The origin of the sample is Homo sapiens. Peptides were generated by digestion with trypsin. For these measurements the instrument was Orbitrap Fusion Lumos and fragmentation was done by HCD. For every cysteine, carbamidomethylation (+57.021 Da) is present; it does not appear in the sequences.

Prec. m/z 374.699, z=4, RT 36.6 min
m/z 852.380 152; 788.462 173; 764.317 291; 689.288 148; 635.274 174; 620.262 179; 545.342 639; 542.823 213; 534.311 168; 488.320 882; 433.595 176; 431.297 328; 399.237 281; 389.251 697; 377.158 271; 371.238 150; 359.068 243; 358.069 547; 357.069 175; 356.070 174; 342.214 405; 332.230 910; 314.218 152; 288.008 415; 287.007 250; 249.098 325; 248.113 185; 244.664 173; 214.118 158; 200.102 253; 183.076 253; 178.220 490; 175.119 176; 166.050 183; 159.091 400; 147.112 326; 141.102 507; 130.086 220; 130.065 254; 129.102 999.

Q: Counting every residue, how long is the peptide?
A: Residues: 13.

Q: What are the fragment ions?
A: 129.10 y1-H2O, 130.09 y1-NH3, 147.11 y1, 159.09 immonium W, 183.08 b2-NH3, 200.10 b2, 214.12 int GVG, 244.66 y3 2+, 371.24 y2-H2O, 389.25 y2, 399.24 int GVK(+114.04), 488.32 y3, 545.34 y4, 788.46 y7, 852.38 b8

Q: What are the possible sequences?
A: {"AQQHWGSGVGVK(+114.04)K": "confident"}

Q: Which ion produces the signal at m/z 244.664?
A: m/z 244.664 is assigned as y3 2+, that is, the last 3 residues (VKK), charge 2+.

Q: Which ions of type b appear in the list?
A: b2 and b8.

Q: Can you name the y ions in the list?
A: y1, y2, y3, y4 and y7.

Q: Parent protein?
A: DNA polymerase delta subunit 2 (POLD2, P49005), residues 69 to 81.